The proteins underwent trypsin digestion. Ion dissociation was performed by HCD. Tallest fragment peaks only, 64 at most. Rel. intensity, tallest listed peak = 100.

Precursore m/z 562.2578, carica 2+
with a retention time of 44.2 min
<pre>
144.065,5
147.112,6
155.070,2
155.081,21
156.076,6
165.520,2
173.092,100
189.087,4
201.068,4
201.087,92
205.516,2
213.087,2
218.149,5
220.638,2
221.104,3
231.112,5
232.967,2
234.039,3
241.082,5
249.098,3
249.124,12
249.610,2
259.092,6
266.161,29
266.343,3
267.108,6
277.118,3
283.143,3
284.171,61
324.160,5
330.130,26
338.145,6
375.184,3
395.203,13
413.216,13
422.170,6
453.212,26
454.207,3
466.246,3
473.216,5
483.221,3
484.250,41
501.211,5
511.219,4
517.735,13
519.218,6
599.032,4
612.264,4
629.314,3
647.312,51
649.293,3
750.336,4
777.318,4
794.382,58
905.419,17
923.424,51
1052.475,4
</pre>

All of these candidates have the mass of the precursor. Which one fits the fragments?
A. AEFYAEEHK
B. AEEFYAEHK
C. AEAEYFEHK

Select B (AEEFYAEHK).

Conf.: confident, 99%
Labelled peaks: 173.092: a2; 201.087: b2; 284.171: y2; 794.382: y6; 647.312: y5; 923.424: y7; 484.250: y4; 266.161: y2-H2O; 453.212: y7-H2O²⁺; 330.130: b3; 905.419: y7-H2O; 395.203: y3-H2O; 413.216: y3; 517.735: y8-H2O²⁺; 249.124: internal-EF-CO; 267.108: internal-EH; 338.145: internal-AEH; 147.112: y1; 259.092: internal-EE; 241.082: internal-EE-H2O; 501.211: internal-YAEH; 324.160: y5²⁺; 511.219: internal-EFYA; 1052.475: y8; 466.246: y4-H2O; 249.098: internal-EH-H2O; 277.118: internal-EF